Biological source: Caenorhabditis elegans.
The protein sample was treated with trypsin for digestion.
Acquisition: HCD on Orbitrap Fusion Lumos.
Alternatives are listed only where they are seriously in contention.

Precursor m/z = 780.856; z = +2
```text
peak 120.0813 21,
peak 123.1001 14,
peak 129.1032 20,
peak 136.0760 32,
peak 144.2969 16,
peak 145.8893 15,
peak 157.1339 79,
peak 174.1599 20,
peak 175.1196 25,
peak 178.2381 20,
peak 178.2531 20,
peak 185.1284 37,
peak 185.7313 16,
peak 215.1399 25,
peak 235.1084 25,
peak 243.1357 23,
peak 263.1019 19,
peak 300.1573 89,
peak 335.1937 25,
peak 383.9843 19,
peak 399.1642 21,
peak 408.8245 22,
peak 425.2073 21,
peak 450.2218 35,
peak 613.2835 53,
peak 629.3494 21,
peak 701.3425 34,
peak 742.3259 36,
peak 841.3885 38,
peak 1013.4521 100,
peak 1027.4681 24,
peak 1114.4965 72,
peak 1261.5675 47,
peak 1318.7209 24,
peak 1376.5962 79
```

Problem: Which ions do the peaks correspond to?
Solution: y3 +TSK 335.1937, y4 +D 450.2218, y5 +Y 613.2835, y6 +E 742.3259, y7 +V 841.3885, y9 +GD 1013.4521, y10 +T 1114.4965, y11 +F 1261.5675, y12 +D 1376.5962, b2 +AI 185.1284, b3 +D 300.1573, y1-H2O 129.1032, a2 157.1339, internal-DF-CO 235.1084, internal-DF 263.1019, imm F 120.0813, imm Y 136.0760

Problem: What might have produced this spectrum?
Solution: AIDFTGDVEYDTSK
Confidence in the match: 99%

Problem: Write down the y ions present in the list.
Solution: y3, y4, y5, y6, y7, y9, y10, y11 and y12.